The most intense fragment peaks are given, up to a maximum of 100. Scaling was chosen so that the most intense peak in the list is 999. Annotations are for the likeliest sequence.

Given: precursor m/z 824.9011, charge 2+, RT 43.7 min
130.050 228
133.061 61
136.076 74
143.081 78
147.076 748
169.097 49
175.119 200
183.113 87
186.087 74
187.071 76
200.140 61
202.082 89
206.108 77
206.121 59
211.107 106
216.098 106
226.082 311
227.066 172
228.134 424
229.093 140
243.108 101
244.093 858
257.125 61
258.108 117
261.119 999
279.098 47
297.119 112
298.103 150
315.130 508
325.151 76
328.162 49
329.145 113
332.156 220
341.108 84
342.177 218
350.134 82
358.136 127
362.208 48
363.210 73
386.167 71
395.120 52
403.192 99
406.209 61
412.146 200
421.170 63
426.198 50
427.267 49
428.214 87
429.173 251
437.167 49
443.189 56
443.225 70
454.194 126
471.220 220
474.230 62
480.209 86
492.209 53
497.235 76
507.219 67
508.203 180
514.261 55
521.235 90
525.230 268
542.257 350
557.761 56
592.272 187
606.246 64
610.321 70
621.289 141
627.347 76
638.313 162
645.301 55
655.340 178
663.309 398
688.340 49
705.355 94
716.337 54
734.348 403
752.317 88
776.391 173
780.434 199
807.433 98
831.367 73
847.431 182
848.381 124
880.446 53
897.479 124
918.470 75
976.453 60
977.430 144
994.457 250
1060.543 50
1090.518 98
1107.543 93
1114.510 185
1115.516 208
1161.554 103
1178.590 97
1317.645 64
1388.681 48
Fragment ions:
- y1-NH3, 130.050
- immonium Y, 136.076
- int. AA, 143.081
- y1, 147.076
- int. AN, 186.087
- int. DA, 187.071
- a2, 200.140
- b2-NH3, 211.107
- b2, 228.134
- int. NN, 229.093
- y2-H2O, 243.108
- y2-NH3, 244.093
- int. AAN, 257.125
- int. DAA, 258.108
- y2, 261.119
- int. YD, 279.098
- y3-NH3, 315.130
- b3-NH3, 325.151
- int. AAAN, 328.162
- int. DAAA, 329.145
- y3, 332.156
- b3, 342.177
- int. YDA, 350.134
- int. NNE, 358.136
- y4-NH3, 386.167
- y4, 403.192
- int. K[GG]Y, 406.209
- int. YDAA, 421.170
- int. AIK[GG], 427.267
- int. NEAI, 428.214
- int. NNEA, 429.173
- a4, 443.225
- b4-NH3, 454.194
- b4, 471.220
- y5, 474.230
- a5, 514.261
- int. K[GG]YD, 521.235
- b5-NH3, 525.230
- b5, 542.257
- int. K[GG]YDA, 592.272
- a6, 627.347
- b6-NH3, 638.313
- b6, 655.340
- y7, 752.317
- b7-NH3, 880.446
- b7, 897.479
- y8-H2O, 976.453
- y8-NH3, 977.430
- y8, 994.457
- b8, 1060.543
- y9-NH3, 1090.518
- y9, 1107.543
- y10-NH3, 1161.554
- y10, 1178.590
- b11, 1317.645
- b12, 1388.681
Likeliest peptide: LNNEAIK[GG]YDAAANQ (99%)
Modifications: a diglycine remnant of ubiquitin on K7
Calculated monoisotopic mass: 1647.7853 Da
Mass error: +1.4 ppm
Matched intensity: 64%
Cleavages seen: 12 of 13
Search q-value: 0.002
Organism: Phaffia rhodozyma
Observed mass: 1647.788 Da
Termini: one end was not made by the enzyme

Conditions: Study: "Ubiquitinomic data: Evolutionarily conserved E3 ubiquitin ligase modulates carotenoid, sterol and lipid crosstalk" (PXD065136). The sample was sourced from Phaffia rhodozyma. Sample conditions: strain: CBS 6938; genotype: wild type; material: cells; time: 12 h culture; extract: K-ε-GG ubiquitin remnant peptide enrichment. Proteins were digested with trypsin. The instrument in this experiment was Q Exactive HF-X; ions were fragmented by HCD.